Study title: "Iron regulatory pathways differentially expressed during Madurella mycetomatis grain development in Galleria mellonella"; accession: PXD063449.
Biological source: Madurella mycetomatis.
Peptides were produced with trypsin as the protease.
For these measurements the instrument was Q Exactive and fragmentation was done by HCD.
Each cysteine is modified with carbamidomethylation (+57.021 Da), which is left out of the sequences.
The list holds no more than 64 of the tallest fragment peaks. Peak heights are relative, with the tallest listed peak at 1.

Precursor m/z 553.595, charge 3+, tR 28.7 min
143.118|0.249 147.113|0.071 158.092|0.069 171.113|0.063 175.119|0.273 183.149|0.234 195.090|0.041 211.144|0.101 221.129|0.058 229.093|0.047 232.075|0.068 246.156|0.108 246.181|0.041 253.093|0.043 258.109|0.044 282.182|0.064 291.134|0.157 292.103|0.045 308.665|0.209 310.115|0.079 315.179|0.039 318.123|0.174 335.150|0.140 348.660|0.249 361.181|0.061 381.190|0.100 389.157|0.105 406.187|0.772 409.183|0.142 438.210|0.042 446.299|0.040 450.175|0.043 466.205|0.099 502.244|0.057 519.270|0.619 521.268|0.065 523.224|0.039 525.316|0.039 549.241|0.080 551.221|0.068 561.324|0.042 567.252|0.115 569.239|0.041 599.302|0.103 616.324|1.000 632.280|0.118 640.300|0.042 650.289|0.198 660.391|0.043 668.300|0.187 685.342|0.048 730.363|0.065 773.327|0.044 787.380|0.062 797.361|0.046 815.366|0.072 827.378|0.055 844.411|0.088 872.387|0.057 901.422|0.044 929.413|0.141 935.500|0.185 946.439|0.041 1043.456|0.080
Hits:
1. VGDHGTTFGGNPLACR | 99%
Chemical formula: C69H107N23O23S; Theoretical neutral mass: 1657.7631 Da; Bonds covered: 12 of 15; From protein: acetylornithine transaminase (MMYC01_207938, A0A175W3Z3); Location: 339-354; Observed mass: 1657.763 Da; Order taken from the database: V1-H4
Annotated peaks:
158.092 y1-NH3
175.119 y1
183.149 int(PL-CO)
211.144 int(PL)
229.093 int(GGN)
232.075 int(AC)
253.093 int(DH)
282.182 int(PLA)
308.665 y5++
310.115 int(GDH)
318.123 y2-NH3
335.150 y2
381.190 a4
389.157 y3-NH3
406.187 y3
409.183 b4
438.210 a5
466.205 b5
502.244 y4-NH3
519.270 y4
549.241 b6-H2O
567.252 b6
599.302 y5-NH3
616.324 y5
650.289 b7-H2O
668.300 b7
730.363 y6
797.361 b8-H2O
815.366 b8
827.378 y8-NH3
844.411 y8
872.387 b9
901.422 a10
929.413 b10
1043.456 b11